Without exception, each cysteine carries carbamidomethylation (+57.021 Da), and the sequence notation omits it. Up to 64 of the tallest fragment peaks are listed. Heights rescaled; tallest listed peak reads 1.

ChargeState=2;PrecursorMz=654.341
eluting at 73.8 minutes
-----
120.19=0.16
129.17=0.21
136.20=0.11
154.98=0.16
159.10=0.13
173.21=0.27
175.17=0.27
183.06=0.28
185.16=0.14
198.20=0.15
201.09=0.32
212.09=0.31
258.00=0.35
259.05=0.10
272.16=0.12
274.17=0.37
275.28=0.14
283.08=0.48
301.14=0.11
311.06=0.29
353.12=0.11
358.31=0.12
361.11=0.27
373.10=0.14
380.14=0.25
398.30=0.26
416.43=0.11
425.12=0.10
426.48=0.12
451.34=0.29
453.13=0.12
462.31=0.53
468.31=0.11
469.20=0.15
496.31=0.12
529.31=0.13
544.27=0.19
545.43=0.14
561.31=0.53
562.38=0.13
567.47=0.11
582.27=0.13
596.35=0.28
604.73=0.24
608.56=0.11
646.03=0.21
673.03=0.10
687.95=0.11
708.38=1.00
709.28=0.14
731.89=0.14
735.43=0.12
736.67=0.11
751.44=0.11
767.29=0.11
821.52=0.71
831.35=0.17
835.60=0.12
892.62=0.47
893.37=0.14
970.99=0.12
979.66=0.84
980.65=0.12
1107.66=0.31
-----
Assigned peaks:
175.17	y1
361.11	y2
462.31	y3
561.31	y4
708.38	y5
821.52	y6
892.62	y7
979.66	y8
1107.66	y10
201.09	b2
258.00	b3
416.43	b5
544.27	y4-NH3
183.06	b2-H2O
311.06	b4-H2O
398.30	b5-H2O
469.20	b6-H2O
582.27	b7-H2O
173.21	a2
301.14	a4
120.19	Imm-F
159.10	Imm-W
562.38	y4+i
709.28	y5+i
980.65	y8+i
Rank 1: EAGASALFVTWR (confidence 99%)
PTMs: none
Formula: C60H90N16O17
Matched intensity: 56%
Bond coverage: 10 of 11
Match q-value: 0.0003
Neutral mass: 1306.667 Da

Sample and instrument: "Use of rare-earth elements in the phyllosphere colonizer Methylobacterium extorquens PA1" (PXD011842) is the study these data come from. The sample is from Methylorubrum extorquens PA1. Sample details: strain: PA1; material: bacterial cells. enzyme=trypsin. Which instrument and fragmentation? Orbitrap Fusion and HCD. Low-resolution MS/MS; allow 0.5 m/z on fragment masses.